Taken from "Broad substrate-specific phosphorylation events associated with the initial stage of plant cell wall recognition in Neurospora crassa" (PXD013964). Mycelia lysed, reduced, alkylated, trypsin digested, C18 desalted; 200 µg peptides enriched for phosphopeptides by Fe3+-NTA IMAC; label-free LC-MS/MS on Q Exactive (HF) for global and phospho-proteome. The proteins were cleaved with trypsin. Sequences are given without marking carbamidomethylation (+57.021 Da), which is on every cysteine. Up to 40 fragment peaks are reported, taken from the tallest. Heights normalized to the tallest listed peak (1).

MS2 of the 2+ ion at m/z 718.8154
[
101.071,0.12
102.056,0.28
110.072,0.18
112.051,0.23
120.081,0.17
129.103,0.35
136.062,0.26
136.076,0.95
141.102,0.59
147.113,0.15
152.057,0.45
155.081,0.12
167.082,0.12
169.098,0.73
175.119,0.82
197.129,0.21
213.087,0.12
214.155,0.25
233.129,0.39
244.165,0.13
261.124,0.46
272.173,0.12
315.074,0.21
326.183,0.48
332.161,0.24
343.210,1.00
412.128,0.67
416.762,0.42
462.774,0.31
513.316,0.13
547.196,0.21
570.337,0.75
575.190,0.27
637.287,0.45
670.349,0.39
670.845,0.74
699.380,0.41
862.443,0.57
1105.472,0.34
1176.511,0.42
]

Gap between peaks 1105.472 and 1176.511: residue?
That is a gap of 71.039, so it matches alanine (A) (residue mass 71.037).

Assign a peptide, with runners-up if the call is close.
YPAY[Phospho]YEGGIPAR
Estimated confidence: 99%

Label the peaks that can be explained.
102.056	immonium E
136.076	immonium Y
141.102	internal PA-CO
169.098	internal PA
175.119	y1
233.129	a2
261.124	b2
315.074	internal AY[Phospho]
326.183	y3-NH3
332.161	b3
343.210	y3
412.128	internal PAY[Phospho]
513.316	y5
547.196	a4
570.337	y6
575.190	b4
637.287	y11 2+
699.380	y7
862.443	y8
1105.472	y9
1176.511	y10

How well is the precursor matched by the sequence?
That is an error of -0.8 ppm, since the calculated m/z is 718.8159.

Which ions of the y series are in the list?
y1, y3, y5, y6, y7, y8, y9, y10 and y11.